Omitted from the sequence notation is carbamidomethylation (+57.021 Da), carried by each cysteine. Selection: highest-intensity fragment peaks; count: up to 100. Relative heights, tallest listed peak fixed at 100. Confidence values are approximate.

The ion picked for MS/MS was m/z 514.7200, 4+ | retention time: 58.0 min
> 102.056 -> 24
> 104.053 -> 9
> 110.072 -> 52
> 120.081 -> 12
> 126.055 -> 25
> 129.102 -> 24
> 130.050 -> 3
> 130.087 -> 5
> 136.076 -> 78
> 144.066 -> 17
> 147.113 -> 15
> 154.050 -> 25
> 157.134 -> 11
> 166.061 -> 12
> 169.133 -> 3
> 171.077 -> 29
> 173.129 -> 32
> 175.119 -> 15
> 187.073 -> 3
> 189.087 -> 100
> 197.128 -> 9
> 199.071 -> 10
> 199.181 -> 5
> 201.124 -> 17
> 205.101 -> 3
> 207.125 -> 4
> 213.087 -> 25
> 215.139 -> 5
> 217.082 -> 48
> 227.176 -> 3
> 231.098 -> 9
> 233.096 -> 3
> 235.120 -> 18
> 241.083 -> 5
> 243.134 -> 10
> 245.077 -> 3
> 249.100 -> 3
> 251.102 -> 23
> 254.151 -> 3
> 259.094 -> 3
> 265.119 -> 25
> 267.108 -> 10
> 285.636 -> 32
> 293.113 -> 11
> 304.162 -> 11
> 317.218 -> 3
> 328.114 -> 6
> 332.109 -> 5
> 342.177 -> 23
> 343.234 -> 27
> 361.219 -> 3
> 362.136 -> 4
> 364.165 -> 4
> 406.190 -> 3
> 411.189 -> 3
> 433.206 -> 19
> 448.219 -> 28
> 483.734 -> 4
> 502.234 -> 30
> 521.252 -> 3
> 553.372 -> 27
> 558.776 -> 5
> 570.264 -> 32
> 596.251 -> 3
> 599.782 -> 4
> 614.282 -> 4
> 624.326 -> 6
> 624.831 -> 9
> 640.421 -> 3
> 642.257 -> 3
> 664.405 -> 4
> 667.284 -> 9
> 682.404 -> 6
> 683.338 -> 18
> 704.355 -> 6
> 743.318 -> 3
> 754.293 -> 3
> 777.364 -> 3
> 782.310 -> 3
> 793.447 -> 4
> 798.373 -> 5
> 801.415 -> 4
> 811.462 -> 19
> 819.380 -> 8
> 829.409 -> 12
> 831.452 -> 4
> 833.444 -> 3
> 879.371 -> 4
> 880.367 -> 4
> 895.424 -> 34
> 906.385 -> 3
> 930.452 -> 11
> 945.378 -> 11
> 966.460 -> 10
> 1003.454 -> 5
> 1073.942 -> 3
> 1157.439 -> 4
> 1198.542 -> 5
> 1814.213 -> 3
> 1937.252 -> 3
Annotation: 102.056 E immonium | 104.053 M immonium | 110.072 H immonium | 136.076 Y immonium | 175.119 y1 | 189.087 a2 | 199.071 b2-H2O | 205.101 int(TM-CO) | 207.125 int(PH-CO) | 213.087 int(PD) | 217.082 b2 | 231.098 int(ET) | 233.096 int(TM) | 235.120 int(PH) | 241.083 int(EE-H2O) | 245.077 int(ED) | 249.100 int(HE-H2O) | 259.094 int(EE) | 267.108 int(HE) | 285.636 y4++ | 304.162 y2 | 332.109 b3 | 342.177 y5++ | 362.136 int(ETM) | 364.165 int(PHE) | 433.206 y3 | 448.219 y7++ | 483.734 y8++ | 570.264 y4 | 596.251 int(PHETM) | 599.782 y10++ | 667.284 int(PHETMA) | 683.338 y5 | 798.373 y6 | 895.424 y7 | 966.460 y8 | 1198.542 y10
First choice: SEDYPHETMAPDIHEER, high
PTMs: none
Calculated mass: 2054.8640 Da
Precursor error: -6.4 ppm
Intensity explained: 53%
Measured neutral mass: 2054.851 Da

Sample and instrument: Taxon: Homo sapiens. Recorded for this sample: strain: MCF7; material: cell line. Protease: trypsin. Which fragmentation method? HCD.